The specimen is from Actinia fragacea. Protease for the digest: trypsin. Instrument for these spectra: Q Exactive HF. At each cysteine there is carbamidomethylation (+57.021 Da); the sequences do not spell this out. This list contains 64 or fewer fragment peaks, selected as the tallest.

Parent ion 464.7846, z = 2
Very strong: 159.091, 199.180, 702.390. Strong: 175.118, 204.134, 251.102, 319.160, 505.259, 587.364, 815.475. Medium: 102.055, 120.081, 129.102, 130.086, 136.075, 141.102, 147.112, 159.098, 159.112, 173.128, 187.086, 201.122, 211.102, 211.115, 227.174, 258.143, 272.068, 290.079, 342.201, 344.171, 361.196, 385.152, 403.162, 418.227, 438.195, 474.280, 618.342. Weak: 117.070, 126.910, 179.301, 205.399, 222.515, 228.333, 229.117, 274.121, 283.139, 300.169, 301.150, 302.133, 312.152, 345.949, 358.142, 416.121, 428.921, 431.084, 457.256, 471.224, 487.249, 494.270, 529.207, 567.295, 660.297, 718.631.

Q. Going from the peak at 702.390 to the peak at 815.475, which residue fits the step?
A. Measured gap 113.085 versus residue mass 113.084: a match to leucine or isoleucine (L/I).

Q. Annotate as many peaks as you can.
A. 175.118: y1 +R; 361.196: y2 +W; 474.280: y3 +L; 587.364: y4 +L; 702.390: y5 +D; 815.475: y6 +L; 227.174: b2 +IL; 342.201: b3 +D; 344.171: y2-NH3; 457.256: y3-NH3; 199.180: a2; 201.122: int LD-CO; 229.117: int LD; 300.169: int LW; 159.091: W immonium

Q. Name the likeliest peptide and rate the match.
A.
#1 ILDLLWR | confident, 99%

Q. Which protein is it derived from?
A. Nuclear pore complex protein Nup155 (LOC116301691, A0A6P8IIY0, Actinia tenebrosa), residues 1052 to 1058.